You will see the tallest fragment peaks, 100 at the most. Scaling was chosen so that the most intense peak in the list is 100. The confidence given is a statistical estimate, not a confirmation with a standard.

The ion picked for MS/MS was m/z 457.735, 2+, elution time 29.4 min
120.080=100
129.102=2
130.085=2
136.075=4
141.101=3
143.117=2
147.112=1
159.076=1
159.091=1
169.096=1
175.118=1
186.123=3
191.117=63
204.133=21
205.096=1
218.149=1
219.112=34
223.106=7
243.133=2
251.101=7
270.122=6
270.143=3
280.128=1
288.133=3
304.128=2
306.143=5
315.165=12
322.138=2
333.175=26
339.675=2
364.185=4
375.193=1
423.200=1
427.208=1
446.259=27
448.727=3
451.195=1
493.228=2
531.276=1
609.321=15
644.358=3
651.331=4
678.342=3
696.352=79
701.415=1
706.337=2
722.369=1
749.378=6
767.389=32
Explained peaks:
m/z 120.080: immonium F
m/z 696.352: y5
m/z 191.117: a2
m/z 219.112: b2
m/z 767.389: y6
m/z 446.259: y3
m/z 333.175: y2
m/z 609.321: y4
m/z 315.165: y2-H2O
m/z 223.106: int(SY-CO)
m/z 251.101: int(SY)
m/z 749.378: y6-H2O
m/z 306.143: b3
m/z 364.185: int(SYI)
m/z 136.075: immonium Y
m/z 448.727: prec-H2O^2
m/z 678.342: y5-H2O
m/z 288.133: b3-H2O
m/z 130.085: y1-NH3
m/z 322.138: int(ASY)
m/z 304.128: int(ASY-H2O)
m/z 129.102: y1-H2O
m/z 339.675: y5-H2O^2
m/z 147.112: y1
m/z 375.193: y6-H2O^2
m/z 159.076: int(AS)
m/z 451.195: b4-H2O
Rank 1: FASYIE(cam)K, probability 0.70 / FASYIEK(cam), probability 0.05
The peaks do not settle the modification site.

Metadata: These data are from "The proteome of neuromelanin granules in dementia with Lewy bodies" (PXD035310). Organism: Homo sapiens. The protein sample was treated with trypsin for digestion. The spectra come from Orbitrap Fusion Lumos, and fragmentation was by HCD.